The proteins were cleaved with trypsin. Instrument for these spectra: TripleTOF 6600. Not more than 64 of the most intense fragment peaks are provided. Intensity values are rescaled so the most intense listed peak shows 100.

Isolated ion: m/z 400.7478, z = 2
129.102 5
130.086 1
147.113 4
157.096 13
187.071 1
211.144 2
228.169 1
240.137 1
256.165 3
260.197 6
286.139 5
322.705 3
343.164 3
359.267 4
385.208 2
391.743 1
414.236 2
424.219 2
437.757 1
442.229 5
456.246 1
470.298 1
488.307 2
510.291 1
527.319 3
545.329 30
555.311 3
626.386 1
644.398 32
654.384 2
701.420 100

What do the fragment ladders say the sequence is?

The neutral mass is 799.481 Da for the 2+ precursor at m/z 400.7478.

Reading the y ions from the C-terminus, with water plus a proton (19.018) as the start:
y1 147.113: +128.095 = K
y2 260.197: +113.084 = L/I
y3 359.267: +99.070 = V
y4 488.307: +129.040 = E
y5 545.329: +57.022 = G
y6 644.398: +99.069 = V
y7 701.420: +57.022 = G
Last y -> MH+ (whole peptide): 99.07 = V

b ions: N-terminus first, starting mass one proton (1.007):
b? 157.096: +156.089 = tentatively R, or G + V, order unknown
b? 256.165: +99.069 = V
b? 442.229: +186.064 = tentatively W, or A + D, or E + G, order unknown
b? 654.384: +212.155 = tentatively L/I + V, order unknown
From the end of the b ladder to the whole peptide (MH+, less water): 128.09 = K

The peptide that matches is VGVGEVIK, with a calculated mass of 799.480 Da. Telling L from I takes more than these masses.

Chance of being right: 99%
Peak identities:
ion	m/z
a(2)	129.102
y(1)-NH3	130.086
y(1)	147.113
b(2)	157.096
int. GE	187.071
a(3)	228.169
b(3)	256.165
y(2)	260.197
int. VGE	286.139
y(6)(2+)	322.705
int. GVGE	343.164
y(3)	359.267
int. VGEV	385.208
prec-H2O(2+)	391.743
a(5)	414.236
b(5)-H2O	424.219
b(5)	442.229
y(4)-H2O	470.298
y(4)	488.307
y(5)-H2O	527.319
y(5)	545.329
y(6)-H2O	626.386
y(6)	644.398
b(7)	654.384
y(7)	701.420